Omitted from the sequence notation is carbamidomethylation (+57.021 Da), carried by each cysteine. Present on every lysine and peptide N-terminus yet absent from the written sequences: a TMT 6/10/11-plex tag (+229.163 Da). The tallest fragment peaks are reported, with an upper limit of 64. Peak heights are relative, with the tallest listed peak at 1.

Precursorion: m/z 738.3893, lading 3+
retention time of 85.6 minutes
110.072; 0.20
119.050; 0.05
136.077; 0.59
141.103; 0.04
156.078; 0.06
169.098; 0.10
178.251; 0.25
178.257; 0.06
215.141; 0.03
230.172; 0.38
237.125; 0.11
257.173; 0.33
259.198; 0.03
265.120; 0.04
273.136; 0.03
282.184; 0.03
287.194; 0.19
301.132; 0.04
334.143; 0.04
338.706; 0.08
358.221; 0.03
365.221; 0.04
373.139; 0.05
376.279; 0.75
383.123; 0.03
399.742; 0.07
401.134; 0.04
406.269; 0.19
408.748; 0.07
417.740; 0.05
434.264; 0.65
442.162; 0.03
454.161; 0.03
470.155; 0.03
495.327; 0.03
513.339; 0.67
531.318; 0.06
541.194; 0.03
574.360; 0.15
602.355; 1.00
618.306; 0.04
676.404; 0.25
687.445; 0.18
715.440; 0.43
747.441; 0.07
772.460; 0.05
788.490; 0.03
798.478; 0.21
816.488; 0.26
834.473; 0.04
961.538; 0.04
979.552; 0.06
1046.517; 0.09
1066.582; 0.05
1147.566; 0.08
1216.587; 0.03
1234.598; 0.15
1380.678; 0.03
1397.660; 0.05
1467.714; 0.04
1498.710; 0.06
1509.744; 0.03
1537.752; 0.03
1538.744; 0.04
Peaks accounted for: y1 +K = 376.279 | y2 +H = 513.339 | y2^2+ = 257.173 | y3 +Y = 676.404 | y3^2+ = 338.706 | y4 +A = 747.441 | y5 +S = 834.473 | y5^2+ = 417.740 | y7 +N(-nh3)D = 1046.517 | y8 +T = 1147.566 | y9 +S = 1234.598 | y10 +Y = 1397.660 | y11 +T = 1498.710 | b1 +G = 287.194 | b2 +F = 434.264 | b3 +P = 531.318 | b4 +A = 602.355 | b5 +I = 715.440 | b6 +T = 816.488 | b7 +Y = 979.552 | b8 +S = 1066.582 | b13 = 1537.752 | y2-H2O = 495.327 | y9-H2O = 1216.587 | b6-H2O = 798.478 | b7-H2O = 961.538 | a1 = 259.198 | a2 = 406.269 | a4 = 574.360 | a5 = 687.445 | a6 = 788.490 | internal-PA-CO = 141.103 | internal-PA = 169.098 | internal-IT = 215.141 | internal-TY-CO = 237.125 | internal-TY = 265.120 | internal-YH-CO = 273.136 | internal-PAI = 282.184 | internal-YH = 301.132 | internal-STN(-nh3)D = 401.134 | H immonium = 110.072 | Y immonium = 136.077 | cleaved tag = 230.172 | b13 isotope = 1538.744
Proposed peptide: GFPAITYSTN(-nh3)DSAYHK (medium)
Observed mass: 2212.146 Da

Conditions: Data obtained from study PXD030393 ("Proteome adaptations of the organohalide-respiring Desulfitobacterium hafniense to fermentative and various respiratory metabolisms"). Organism of origin: Desulfitobacterium hafniense DCB-2. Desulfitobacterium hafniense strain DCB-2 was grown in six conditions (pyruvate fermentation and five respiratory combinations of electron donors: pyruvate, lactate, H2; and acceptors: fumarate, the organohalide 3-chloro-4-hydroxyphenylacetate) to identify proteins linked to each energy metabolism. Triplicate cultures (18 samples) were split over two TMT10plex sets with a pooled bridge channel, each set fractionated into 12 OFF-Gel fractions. Conditions of this sample: strain: DCB-2; material: cells; extract: OFF-Gel peptide fraction; fraction: 10. Proteins were digested with trypsin. These are HCD spectra acquired on Orbitrap Fusion Lumos.